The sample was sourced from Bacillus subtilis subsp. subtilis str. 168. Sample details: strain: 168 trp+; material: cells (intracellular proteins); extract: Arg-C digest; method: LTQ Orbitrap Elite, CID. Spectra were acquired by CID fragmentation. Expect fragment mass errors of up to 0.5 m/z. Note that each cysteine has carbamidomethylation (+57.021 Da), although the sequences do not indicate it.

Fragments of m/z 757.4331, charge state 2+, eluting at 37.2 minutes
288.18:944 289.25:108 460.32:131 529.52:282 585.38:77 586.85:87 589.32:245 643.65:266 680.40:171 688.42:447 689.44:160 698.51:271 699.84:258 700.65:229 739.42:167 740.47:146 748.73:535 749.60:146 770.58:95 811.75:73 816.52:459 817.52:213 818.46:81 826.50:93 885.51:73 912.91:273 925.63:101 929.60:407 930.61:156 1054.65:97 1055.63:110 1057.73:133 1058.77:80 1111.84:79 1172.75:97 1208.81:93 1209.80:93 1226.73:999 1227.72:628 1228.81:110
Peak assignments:
  288.18 y2 +LR
  460.32 y4 +GD
  589.32 y5 +E
  688.42 y6 +V
  816.52 y7 +K
  929.60 y8 +L
  1057.73 y9 +K
  529.52 y9^2
  1172.75 y10 +D
  586.85 y10^2
  643.65 y11^2 +I
  585.38 b5
  698.51 b6 +L
  826.50 b7 +K
  925.63 b8 +V
  1054.65 b9 +E
  1111.84 b10 +G
  1226.73 b11 +D
  680.40 b6-H2O
  748.73 prec-H2O^2
  689.44 y6+i
  817.52 y7+i
  930.61 y8+i
  1058.77 y9+i
  1227.72 b11+i
Best hit: DIIDKLKVEGDLR
Confidence in the match: 0.99
Modifications: none
From protein: Small ribosomal subunit protein uS13 (rpsM, P20282)
Protein positions: 58-70
Organism: Bacillus subtilis
Observed mass: 1512.852 Da
Order taken from the database: D1-I2, L12-R13